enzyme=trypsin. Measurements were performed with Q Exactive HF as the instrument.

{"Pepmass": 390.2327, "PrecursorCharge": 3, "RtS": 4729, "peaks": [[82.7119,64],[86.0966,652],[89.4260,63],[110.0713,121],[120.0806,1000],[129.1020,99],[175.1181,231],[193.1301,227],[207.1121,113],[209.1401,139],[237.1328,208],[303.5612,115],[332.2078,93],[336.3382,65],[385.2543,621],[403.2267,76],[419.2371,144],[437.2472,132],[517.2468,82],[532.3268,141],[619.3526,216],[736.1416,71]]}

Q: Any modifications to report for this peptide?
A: The answer is no.

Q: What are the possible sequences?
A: HVLSLSFPIR (99%)

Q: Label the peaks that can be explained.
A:
- 120.0806: Imm-F
- 86.0966: Imm-L/I
- 385.2543: y3
- 175.1181: y1
- 193.1301: y3++
- 619.3526: y5
- 237.1328: b2
- 419.2371: b4-H2O
- 532.3268: y4
- 209.1401: a2
- 437.2472: b4
- 110.0713: Imm-H
- 332.2078: b3-H2O

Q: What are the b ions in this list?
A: b2 and b4.

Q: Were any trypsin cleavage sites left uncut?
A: The peptide contains none.

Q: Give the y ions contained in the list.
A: y1, y3, y4 and y5.

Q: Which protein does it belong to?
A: Glutamate dehydrogenase 1, mitochondrial (GLUD1, P00366), residues 114 to 123.